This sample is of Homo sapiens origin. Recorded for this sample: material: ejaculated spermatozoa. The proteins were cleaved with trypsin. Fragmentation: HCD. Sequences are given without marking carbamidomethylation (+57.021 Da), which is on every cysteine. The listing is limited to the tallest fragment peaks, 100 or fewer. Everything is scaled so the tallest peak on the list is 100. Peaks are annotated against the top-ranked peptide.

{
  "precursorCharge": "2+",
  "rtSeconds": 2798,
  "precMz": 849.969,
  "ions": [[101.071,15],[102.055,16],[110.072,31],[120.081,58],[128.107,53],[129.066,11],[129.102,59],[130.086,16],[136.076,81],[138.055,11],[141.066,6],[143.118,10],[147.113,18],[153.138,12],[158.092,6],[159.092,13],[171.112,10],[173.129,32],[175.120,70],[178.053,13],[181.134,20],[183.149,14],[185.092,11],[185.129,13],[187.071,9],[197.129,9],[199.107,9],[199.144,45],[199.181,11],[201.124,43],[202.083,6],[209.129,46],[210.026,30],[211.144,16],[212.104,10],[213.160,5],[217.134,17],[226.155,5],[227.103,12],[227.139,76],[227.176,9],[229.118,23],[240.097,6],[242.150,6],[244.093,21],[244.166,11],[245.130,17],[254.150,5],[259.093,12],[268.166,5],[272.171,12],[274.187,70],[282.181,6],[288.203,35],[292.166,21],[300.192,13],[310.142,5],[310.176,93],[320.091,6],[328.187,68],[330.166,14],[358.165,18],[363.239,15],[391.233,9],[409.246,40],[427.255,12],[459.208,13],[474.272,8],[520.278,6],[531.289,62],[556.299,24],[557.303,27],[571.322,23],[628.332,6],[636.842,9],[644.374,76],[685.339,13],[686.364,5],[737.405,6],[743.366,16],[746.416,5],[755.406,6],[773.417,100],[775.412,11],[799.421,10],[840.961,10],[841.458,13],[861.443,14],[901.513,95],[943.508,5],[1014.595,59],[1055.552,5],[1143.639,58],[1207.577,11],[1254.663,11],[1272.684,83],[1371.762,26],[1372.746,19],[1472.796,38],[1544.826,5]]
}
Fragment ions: 773.42 y7, 901.51 y8, 310.18 b3-H2O, 1272.68 y11, 227.14 b2, 644.37 y6, 274.19 y2, 175.12 y1, 328.19 b3, 531.29 y5, 1014.60 y9, 1143.64 y10, 128.11 a1, 209.13 b2-H2O, 199.14 a2, 201.12 int(TV), 409.25 b4-H2O, 1472.80 y13, 173.13 int(TV-CO), 1371.76 y12, 556.30 b5, 229.12 int(VE), 102.06 imm. E, 101.07 int(GA-CO), 330.17 int(TVE), 459.21 int(TVEE), 685.34 b6, 841.46 precursor-NH3(2+), 300.19 a3, 427.26 b4, 259.09 int(EE), 129.07 int(GA), 1254.66 y11-H2O, 840.96 precursor-H2O(2+), 143.12 int(IG-CO), 171.11 int(IG), 636.84 y11(2+), 474.27 y4, 628.33 y11-NH3(2+), 242.15 int(IGA), 755.41 y7-H2O, 158.09 y1-NH3
Putative IDs: {"(ac)-LATVEELKEIGAEVR": "99%"}
Formula: C74H127N19O26
Bonds covered: 12 of 14
Species: Homo sapiens
Observed mass: 1697.923 Da
Order not fixed by the main ion series: L1-A2, A12-E13